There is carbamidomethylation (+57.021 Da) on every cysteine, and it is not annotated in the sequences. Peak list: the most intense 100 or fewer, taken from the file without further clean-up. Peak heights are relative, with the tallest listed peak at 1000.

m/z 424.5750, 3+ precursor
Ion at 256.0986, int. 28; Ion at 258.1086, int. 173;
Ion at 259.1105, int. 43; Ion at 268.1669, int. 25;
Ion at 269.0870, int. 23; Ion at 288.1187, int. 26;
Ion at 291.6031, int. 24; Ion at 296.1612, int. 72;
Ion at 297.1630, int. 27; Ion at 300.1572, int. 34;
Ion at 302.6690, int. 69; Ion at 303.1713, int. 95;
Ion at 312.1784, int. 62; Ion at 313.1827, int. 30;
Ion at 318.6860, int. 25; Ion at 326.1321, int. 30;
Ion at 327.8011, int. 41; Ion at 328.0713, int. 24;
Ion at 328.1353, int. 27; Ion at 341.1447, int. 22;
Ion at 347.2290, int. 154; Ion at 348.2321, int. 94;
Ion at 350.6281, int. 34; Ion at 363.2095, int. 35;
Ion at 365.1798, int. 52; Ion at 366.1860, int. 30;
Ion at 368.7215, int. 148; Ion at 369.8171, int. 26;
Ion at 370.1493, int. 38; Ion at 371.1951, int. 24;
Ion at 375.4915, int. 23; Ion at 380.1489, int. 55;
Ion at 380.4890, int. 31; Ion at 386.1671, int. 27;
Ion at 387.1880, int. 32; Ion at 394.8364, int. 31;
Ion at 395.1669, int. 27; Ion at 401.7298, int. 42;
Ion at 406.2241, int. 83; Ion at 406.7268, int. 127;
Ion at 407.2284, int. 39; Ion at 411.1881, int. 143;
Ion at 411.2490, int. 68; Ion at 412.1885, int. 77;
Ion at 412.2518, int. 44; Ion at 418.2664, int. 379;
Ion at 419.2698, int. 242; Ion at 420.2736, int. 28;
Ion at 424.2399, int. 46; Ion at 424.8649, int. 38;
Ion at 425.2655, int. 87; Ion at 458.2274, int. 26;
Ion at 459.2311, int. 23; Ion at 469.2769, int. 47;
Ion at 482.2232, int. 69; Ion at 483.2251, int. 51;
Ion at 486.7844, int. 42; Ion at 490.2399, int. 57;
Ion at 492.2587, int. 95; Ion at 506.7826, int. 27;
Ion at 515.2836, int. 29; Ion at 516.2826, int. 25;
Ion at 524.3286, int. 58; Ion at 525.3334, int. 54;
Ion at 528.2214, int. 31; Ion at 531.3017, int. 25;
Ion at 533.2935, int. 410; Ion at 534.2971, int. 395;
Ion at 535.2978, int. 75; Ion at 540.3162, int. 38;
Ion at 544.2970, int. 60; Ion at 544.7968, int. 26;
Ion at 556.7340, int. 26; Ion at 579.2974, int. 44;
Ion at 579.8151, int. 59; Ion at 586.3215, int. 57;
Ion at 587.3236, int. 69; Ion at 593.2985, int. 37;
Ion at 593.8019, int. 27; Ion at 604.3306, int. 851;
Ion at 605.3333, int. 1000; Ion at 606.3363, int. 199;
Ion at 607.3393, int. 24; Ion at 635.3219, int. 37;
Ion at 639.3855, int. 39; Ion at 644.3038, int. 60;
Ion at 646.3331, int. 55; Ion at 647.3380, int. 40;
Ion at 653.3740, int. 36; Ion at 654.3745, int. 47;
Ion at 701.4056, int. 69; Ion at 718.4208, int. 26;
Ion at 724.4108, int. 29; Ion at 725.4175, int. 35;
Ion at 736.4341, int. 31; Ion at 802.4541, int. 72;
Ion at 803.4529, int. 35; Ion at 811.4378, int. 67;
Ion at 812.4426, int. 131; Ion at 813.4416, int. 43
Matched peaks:
y7 802.4541
y6 701.4056
y10++ 544.2970
y11++ 579.8151
y7++ 401.7298
y9++ 486.7844
y7 isotope 803.4529
b3 300.1572
y10++ isotope 544.7968
y4 531.3017
Possible identities:
1. IADGLTGINNKR (tentative, 60%)
2. other (tentative, 40%)
Neutral mass: 1270.703 Da

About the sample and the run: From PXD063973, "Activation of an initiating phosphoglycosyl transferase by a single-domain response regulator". Taxonomy: Myxococcus xanthus DK 1622. Recorded for this sample: strain: DK1622 background; material: cells. The peptides come from proteins digested with trypsin. Acquisition details: instrument Orbitrap Exploris 480, fragmentation HCD.